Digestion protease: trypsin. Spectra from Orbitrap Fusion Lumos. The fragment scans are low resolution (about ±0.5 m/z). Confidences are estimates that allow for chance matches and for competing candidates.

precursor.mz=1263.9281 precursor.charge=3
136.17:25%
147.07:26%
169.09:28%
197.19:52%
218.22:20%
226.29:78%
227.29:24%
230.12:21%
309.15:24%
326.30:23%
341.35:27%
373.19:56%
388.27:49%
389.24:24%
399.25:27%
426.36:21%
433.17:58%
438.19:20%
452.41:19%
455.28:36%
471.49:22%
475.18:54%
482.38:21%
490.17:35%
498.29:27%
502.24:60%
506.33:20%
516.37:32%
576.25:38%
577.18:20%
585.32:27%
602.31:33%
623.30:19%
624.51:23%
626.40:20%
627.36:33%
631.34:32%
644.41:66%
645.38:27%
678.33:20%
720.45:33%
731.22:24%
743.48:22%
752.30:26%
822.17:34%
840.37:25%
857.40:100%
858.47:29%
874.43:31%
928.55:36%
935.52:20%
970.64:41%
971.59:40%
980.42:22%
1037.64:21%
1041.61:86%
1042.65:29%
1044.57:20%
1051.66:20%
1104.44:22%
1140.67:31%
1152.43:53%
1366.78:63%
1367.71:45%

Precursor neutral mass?
3788.762 Da, obtained as 3 × (m/z − 1.00728).

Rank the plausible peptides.
DNPQFEENEAVPVYNTSGPYGDPEVAINVQQGLAK (prob. 99%)

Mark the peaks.
* 136.17 = imm. Y
* 147.07 = y1+
* 218.22 = y2+
* 230.12 = b2+
* 309.15 = b3-H2O+
* 388.27 = y4+
* 438.19 = b4-NH3+
* 455.28 = b4+
* 498.29 = y5-H2O+
* 516.37 = y5+
* 585.32 = b5-NH3+
* 602.31 = b5+
* 626.40 = y6-H2O+
* 627.36 = y6-NH3+
* 644.41 = y6+
* 645.38 = y6+ 13C
* 731.22 = b6+
* 743.48 = y7+
* 857.40 = y8+
* 858.47 = y8+ 13C
* 928.55 = y18++
* 970.64 = y9+
* 1041.61 = y10+
* 1042.65 = y10+ 13C
* 1140.67 = y11+
* 1366.78 = y13+
* 1367.71 = y13+ 13C

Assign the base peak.
The annotation at m/z 857.40 is y8+, which stands for the last 8 residues (NVQQGLAK), charge 1+.

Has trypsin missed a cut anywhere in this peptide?
Missed cleavages: none.